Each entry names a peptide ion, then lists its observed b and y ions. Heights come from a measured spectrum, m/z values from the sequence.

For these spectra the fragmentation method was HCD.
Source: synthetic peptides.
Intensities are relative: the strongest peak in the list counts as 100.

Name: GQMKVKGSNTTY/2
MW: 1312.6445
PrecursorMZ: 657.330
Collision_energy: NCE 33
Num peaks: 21
182.081 24 y1
186.087 100 b2
283.129 38 y2
317.128 12 b3
384.177 2 y3
445.223 9 b4
465.745 6 b9^2
516.269 10 b10^2
544.291 42 b5
564.790 6 y10^2
566.793 11 b11^2
672.386 5 b6
729.408 4 b7
770.368 21 y7
816.440 14 b8
869.436 23 y8
930.483 18 b9
997.531 22 y9
1031.530 11 b10
1128.572 16 y10
1132.578 3 b11

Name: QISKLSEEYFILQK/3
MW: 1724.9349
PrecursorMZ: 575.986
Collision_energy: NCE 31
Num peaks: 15
147.113 46 y1
242.150 31 b2
275.171 41 y2
388.255 87 y3
406.239 6 y6^2
501.340 87 y4
539.774 4 b9^2
648.408 100 y5
699.387 6 y11^2
742.903 46 y12^2
811.471 66 y6
915.478 6 b8
940.514 16 y7
1156.589 16 y9
1269.672 7 y10

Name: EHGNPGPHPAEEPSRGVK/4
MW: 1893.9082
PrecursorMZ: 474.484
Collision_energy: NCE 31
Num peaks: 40
147.113 22 y1
258.149 2 y7^3
267.109 35 b2
268.117 2 b5^2
296.627 4 b6^2
303.203 2 y3
322.198 54 y6^2
324.130 4 b3
357.193 20 y10^3
386.719 5 y7^2
402.879 2 y11^3
413.683 8 b8^2
435.230 9 y12^3
438.173 12 b4
451.241 3 y8^2
454.237 7 y13^3
486.588 78 y14^3
486.759 11 y9^2
497.728 9 b10^2
524.602 2 y15^3
535.285 100 y10^2
543.609 7 y16^3
546.336 10 y5
562.249 12 b11^2
583.608 12 b17^3
589.296 5 y17^3
592.247 13 b6
603.815 12 y11^2
626.771 5 b12^2
643.389 52 y6
652.341 17 y12^2
680.852 13 y13^2
689.300 4 b7
729.378 54 y14^2
772.431 11 y7
826.359 5 b8
883.440 2 y17^2
901.474 13 y8
972.511 12 y9
1069.564 18 y10